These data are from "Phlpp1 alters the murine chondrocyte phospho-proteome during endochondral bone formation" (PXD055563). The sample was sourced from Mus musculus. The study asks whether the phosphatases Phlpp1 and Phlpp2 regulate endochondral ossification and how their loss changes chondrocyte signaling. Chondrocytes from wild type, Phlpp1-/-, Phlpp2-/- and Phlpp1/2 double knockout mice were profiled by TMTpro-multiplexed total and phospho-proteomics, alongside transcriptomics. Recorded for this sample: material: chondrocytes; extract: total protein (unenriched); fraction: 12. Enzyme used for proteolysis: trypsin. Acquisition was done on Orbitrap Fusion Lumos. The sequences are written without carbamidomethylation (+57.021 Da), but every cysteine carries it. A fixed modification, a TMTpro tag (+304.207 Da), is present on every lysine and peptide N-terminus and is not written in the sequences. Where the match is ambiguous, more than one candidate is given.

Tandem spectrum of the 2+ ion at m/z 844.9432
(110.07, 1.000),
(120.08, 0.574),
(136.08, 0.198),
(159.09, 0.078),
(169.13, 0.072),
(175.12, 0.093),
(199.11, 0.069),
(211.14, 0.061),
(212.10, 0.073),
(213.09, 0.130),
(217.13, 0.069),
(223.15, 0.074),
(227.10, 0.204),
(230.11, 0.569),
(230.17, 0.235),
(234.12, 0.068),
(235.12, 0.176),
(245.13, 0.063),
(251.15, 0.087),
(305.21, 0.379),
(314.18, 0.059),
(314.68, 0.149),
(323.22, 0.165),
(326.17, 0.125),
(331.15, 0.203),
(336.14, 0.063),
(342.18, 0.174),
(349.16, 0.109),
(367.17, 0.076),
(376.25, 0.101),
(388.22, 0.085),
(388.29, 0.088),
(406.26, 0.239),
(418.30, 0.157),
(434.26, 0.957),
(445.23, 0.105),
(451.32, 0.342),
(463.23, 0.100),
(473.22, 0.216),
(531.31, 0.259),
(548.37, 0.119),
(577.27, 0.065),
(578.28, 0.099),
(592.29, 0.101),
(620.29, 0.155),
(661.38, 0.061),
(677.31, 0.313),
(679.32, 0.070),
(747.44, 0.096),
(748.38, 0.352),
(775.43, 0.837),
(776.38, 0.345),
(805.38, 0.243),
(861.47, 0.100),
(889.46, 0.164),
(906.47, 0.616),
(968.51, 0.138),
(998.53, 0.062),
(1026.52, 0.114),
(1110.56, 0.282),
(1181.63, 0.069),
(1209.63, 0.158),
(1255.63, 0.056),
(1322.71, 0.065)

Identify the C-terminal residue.
Asparagine, written N.

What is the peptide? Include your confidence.
EPPFMFGVLHPN
Estimated confidence: 0.99

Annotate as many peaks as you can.
230.11 y2 +PN, 367.17 y3 +H, 1255.63 y11, 434.26 b1 +E, 531.31 b2 +P, 775.43 b4 +PF, 906.47 b5 +M, 1110.56 b7 +FG, 1209.63 b8 +V, 1322.71 b9 +L, 212.10 y2-H2O, 213.09 y2-NH3, 349.16 y3-H2O, 463.23 y4-NH3, 406.26 a1, 747.44 a4, 1181.63 a8, 217.13 internal-PF-CO, 223.15 internal-LH-CO, 235.12 internal-HP, 245.13 internal-PF, 251.15 internal-LH, 336.14 internal-MFG, 342.18 internal-PPF, 473.22 internal-PPFM, 620.29 internal-PPFMF, 677.31 internal-PPFMFG, 679.32 internal-PFMFGV, 110.07 Imm-H, 120.08 Imm-F, 305.21 whole tag

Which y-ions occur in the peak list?
y2, y3 and y11.

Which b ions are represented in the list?
b1, b2, b4, b5, b7, b8 and b9.

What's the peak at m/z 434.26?
You are looking at b1 at m/z 434.26, which corresponds to the first residue (E), charge 1+.

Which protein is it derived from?
Adipocyte plasma membrane-associated protein (Apmap, Q9D7N9), residues 73 to 84.